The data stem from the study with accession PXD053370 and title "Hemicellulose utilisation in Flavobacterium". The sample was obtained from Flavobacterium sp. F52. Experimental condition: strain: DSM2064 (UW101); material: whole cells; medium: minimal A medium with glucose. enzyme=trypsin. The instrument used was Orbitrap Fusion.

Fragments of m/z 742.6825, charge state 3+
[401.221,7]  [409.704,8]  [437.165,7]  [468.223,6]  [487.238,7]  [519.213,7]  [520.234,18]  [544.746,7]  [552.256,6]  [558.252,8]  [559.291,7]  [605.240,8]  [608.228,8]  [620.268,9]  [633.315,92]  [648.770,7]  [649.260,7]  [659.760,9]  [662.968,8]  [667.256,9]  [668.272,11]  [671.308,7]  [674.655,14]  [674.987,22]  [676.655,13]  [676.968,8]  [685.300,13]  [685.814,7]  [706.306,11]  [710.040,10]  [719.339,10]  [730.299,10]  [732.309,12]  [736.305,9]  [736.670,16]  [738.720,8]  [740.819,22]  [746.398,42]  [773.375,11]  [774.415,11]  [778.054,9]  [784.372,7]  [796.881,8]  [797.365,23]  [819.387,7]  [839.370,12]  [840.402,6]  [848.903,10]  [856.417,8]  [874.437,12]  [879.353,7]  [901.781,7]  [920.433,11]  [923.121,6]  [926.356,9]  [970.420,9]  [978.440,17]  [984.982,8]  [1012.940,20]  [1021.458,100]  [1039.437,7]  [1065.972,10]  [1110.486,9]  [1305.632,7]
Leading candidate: AISDYMKDN(+0.98)AQNQLLESER - 0.85
Monoisotopic mass: 2225.0270 Da | Error: -0.6 ppm | Backbone bonds with an ion: 8 of 18 | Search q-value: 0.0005 | Protein match: Gliding motility protein GldO (BB050_00766, A0A1G5KDD9) | Location: 296-314 | Order not fixed by the main ion series: A1-I2, S3-D4, Y5-M6, K7-N9, Q11-Q13, E16-R19
Fragment assignments:
520.234 → y4
633.315 → y5
668.272 → b12-NH3(2+)
732.309 → b13-NH3(2+)
736.670 → precursor-H2O(3+)
740.819 → b13(2+)
746.398 → y6
773.375 → y13(2+)
797.365 → b14(2+)
920.433 → y15(2+)
1012.940 → y17-NH3(2+)
1021.458 → y17(2+)
1039.437 → b9
1110.486 → b10